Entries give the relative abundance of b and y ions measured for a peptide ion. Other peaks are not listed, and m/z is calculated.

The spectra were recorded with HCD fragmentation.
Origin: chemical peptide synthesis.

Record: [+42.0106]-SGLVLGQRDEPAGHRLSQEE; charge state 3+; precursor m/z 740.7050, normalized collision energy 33
148.06 : 6% = y1
187.07 : 2% = b2
277.10 : 2% = y2
300.16 : 68% = b3
399.22 : 20% = b4
449.72 : 3% = y7 2+
478.23 : 1% = y8 2+
513.75 : 1% = y9 2+
562.28 : 7% = y10 2+
761.38 : 4% = y6
762.36 : 3% = y13 2+
808.42 : 5% = b15 2+
826.39 : 4% = y14 2+
854.90 : 66% = y15 2+
898.44 : 4% = y7
908.48 : 2% = b17 2+
911.45 : 100% = y16 2+
955.46 : 10% = y8
960.98 : 64% = y17 2+
968.52 : 7% = b9
972.51 : 3% = b18 2+
1017.52 : 2% = y18 2+
1026.50 : 5% = y9
1037.03 : 3% = b19 2+
1046.03 : 7% = y19 2+
1097.56 : 7% = b10
1123.55 : 15% = y10
1252.59 : 6% = y11
1367.62 : 3% = y12

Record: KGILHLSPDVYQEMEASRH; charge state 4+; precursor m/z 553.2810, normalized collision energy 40
156.08 : 72% = y1
186.12 : 1% = b2
200.11 : 2% = y3 2+
235.63 : 5% = y4 2+
275.18 : 16% = b5 2+
299.21 : 9% = b3
331.72 : 4% = b6 2+
365.67 : 7% = y6 2+
375.24 : 23% = b7 2+
399.21 : 30% = y3
412.29 : 21% = b4
423.76 : 3% = b8 2+
470.25 : 82% = y4
481.28 : 99% = b9 2+
530.81 : 58% = b10 2+
549.35 : 51% = b5
575.75 : 2% = y9 2+
599.29 : 100% = y5
612.34 : 10% = b11 2+
662.43 : 23% = b6
676.37 : 4% = b12 2+
730.33 : 66% = y6
731.33 : 20% = y12 2+
740.89 : 2% = b13 2+
749.47 : 30% = b7
859.37 : 43% = y7
961.55 : 41% = b9
987.43 : 15% = y8
1060.61 : 29% = b10
1150.49 : 9% = y9
1223.68 : 6% = b11
1249.56 : 2% = y10

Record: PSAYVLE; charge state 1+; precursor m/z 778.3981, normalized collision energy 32
148.06 : 2% = y1
185.09 : 12% = b2
256.13 : 66% = b3
261.14 : 12% = y2
419.19 : 100% = b4
518.26 : 48% = b5
523.28 : 3% = y4
631.34 : 9% = b6

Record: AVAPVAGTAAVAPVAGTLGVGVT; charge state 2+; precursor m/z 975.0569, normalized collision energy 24
120.07 : 1% = y1
171.11 : 4% = b2
219.13 : 5% = y2
242.15 : 7% = b3
276.16 : 4% = y3
339.20 : 6% = b4
375.22 : 8% = y4
432.25 : 16% = y5
438.27 : 19% = b5
509.31 : 26% = b6
545.33 : 10% = y6
566.33 : 14% = b7
646.38 : 2% = y7
667.38 : 72% = b8
703.40 : 24% = y8
738.41 : 57% = b9
774.44 : 15% = y9
809.45 : 50% = b10
908.52 : 100% = b11
970.56 : 64% = y11
979.56 : 72% = b12
1041.59 : 74% = y12
1076.61 : 3% = b13
1140.66 : 4% = y13
1175.68 : 14% = b14
1211.70 : 4% = y14
1246.72 : 12% = b15
1282.74 : 3% = y15
1303.74 : 7% = b16
1404.78 : 7% = b17
1440.81 : 2% = y17
1511.84 : 5% = y18
1517.87 : 6% = b18
1574.89 : 5% = b19
1673.96 : 2% = b20

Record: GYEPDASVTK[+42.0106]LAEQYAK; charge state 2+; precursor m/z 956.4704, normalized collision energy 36
147.11 : 29% = y1
218.15 : 33% = y2
221.09 : 76% = b2
350.13 : 7% = b3
381.21 : 57% = y3
509.27 : 50% = y4
638.31 : 53% = y5
709.35 : 81% = y6
822.44 : 72% = y7
992.54 : 43% = y8
1093.59 : 100% = y9
1192.66 : 22% = y10
1279.69 : 29% = y11
1350.73 : 15% = y12
1465.75 : 15% = y13
1562.81 : 15% = y14

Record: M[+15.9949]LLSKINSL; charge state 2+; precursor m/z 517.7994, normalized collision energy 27
132.10 : 31% = y1
219.13 : 22% = y2
261.13 : 75% = b2
333.18 : 6% = y3
374.21 : 44% = b3
408.74 : 3% = b7 2+
452.25 : 12% = b8 2+
461.24 : 3% = b4
574.36 : 9% = y5
661.39 : 72% = y6
702.42 : 9% = b6
774.47 : 100% = y7
816.46 : 12% = b7
887.56 : 9% = y8
903.50 : 16% = b8

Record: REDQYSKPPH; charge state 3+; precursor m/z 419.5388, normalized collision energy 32
156.08 : 72% = y1
253.13 : 33% = y2
286.15 : 6% = b2
350.18 : 100% = y3
401.18 : 73% = b3
478.28 : 8% = y4
502.74 : 8% = b8 2+
529.24 : 65% = b4
565.31 : 10% = y5
692.30 : 14% = b5
728.37 : 3% = y6
779.33 : 10% = b6
907.43 : 4% = b7

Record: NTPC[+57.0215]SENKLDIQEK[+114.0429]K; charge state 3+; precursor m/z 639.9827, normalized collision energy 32
147.11 : 8% = y1
216.10 : 19% = b2
389.25 : 19% = y2
518.29 : 14% = y3
558.32 : 3% = y8 2+
580.26 : 2% = b10 2+
615.35 : 3% = y9 2+
646.35 : 14% = y4
679.87 : 3% = y10 2+
723.38 : 21% = y11 2+
759.44 : 16% = y5
803.40 : 34% = y12 2+
851.93 : 100% = y13 2+
874.46 : 25% = y6
987.55 : 16% = y7
1115.64 : 2% = y8
1229.68 : 4% = y9

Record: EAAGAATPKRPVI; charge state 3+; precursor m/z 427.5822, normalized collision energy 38
132.10 : 5% = y1
201.09 : 10% = b2
306.71 : 1% = y5 2+
328.22 : 4% = y3
355.24 : 29% = y6 2+
405.76 : 9% = y7 2+
441.28 : 2% = y8 2+
476.80 : 5% = y9 2+
484.32 : 9% = y4
505.31 : 18% = y10 2+
540.83 : 7% = y11 2+
612.42 : 11% = y5
709.47 : 100% = y6
810.52 : 21% = y7
881.56 : 14% = y8
952.59 : 3% = y9
1009.62 : 3% = y10

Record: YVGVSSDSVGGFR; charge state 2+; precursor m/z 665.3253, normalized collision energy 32
175.12 : 5% = y1
263.14 : 46% = b2
320.16 : 51% = b3
322.19 : 1% = y2
379.21 : 3% = y3
436.23 : 14% = y4
535.30 : 5% = y5
622.33 : 31% = y6
737.36 : 11% = y7
824.39 : 20% = y8
894.42 : 2% = b9
911.42 : 88% = y9
1010.49 : 9% = y10
1067.51 : 100% = y11
1166.58 : 4% = y12

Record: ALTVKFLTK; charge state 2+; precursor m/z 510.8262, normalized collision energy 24
147.11 : 21% = y1
185.13 : 41% = b2
248.16 : 12% = y2
286.18 : 20% = b3
361.24 : 4% = y3
368.24 : 2% = y6 2+
385.24 : 5% = b4
418.77 : 100% = y7 2+
475.31 : 26% = y8 2+
508.31 : 17% = y4
636.41 : 28% = y5
660.41 : 5% = b6
735.48 : 31% = y6
773.49 : 11% = b7
836.52 : 98% = y7
874.54 : 13% = b8
949.61 : 1% = y8

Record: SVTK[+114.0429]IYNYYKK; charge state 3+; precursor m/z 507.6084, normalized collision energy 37
147.11 : 57% = y1
187.11 : 91% = b2
265.65 : 1% = b4 2+
275.21 : 100% = y2
288.16 : 8% = b3
301.17 : 5% = y4 2+
358.19 : 2% = y5 2+
438.27 : 77% = y3
439.72 : 5% = y6 2+
496.27 : 5% = y7 2+
530.29 : 6% = b4
601.33 : 50% = y4
617.33 : 15% = y8 2+
643.38 : 5% = b5
667.86 : 13% = y9 2+
715.38 : 47% = y5
806.44 : 1% = b6
878.44 : 84% = y6
991.52 : 78% = y7
1233.66 : 3% = y8

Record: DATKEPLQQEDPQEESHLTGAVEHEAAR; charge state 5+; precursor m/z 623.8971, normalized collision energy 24
187.07 : 22% = b2
288.12 : 4% = b3
292.15 : 4% = y5 2+
317.19 : 2% = y3
321.66 : 4% = b6 2+
378.20 : 2% = b7 2+
406.21 : 1% = y7 2+
416.21 : 3% = b4
442.23 : 10% = b8 2+
446.24 : 3% = y4
459.90 : 2% = y13 3+
470.24 : 2% = y9 2+
502.91 : 2% = y14 3+
506.26 : 4% = b9 2+
520.76 : 4% = y10 2+
545.26 : 11% = b5
545.93 : 3% = y15 3+
570.78 : 3% = b10 2+
577.30 : 2% = y11 2+
583.29 : 5% = y5
588.62 : 2% = y16 3+
620.97 : 100% = y17 3+
628.29 : 2% = b11 2+
642.31 : 13% = b6
645.83 : 2% = y12 2+
659.31 : 41% = y18 3+
689.35 : 5% = y13 2+
702.32 : 27% = y19 3+
712.34 : 5% = y6
745.01 : 15% = y20 3+
745.35 : 20% = b20 3+
753.87 : 8% = y14 2+
755.39 : 24% = b7
787.69 : 3% = y21 3+
811.41 : 2% = y7
818.39 : 9% = y15 2+
857.74 : 3% = y23 3+
882.44 : 2% = y8
883.45 : 9% = b8
930.95 : 11% = y17 2+
939.46 : 2% = y9
988.46 : 5% = y18 2+
1040.51 : 3% = y10
1052.98 : 1% = y19 2+

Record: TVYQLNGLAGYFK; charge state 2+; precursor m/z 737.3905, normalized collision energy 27
147.11 : 9% = y1
201.12 : 64% = b2
294.18 : 20% = y2
364.19 : 17% = b3
457.24 : 7% = y3
492.25 : 17% = b4
514.27 : 24% = y4
555.80 : 4% = y10 2+
585.30 : 28% = y5
605.33 : 9% = b5
637.33 : 41% = y11 2+
686.87 : 1% = y12 2+
698.39 : 10% = y6
719.37 : 7% = b6
755.41 : 40% = y7
776.39 : 1% = b7
869.45 : 88% = y8
889.48 : 1% = b8
960.51 : 1% = b9
982.54 : 100% = y9
1110.59 : 36% = y10
1180.60 : 1% = b11
1273.66 : 67% = y11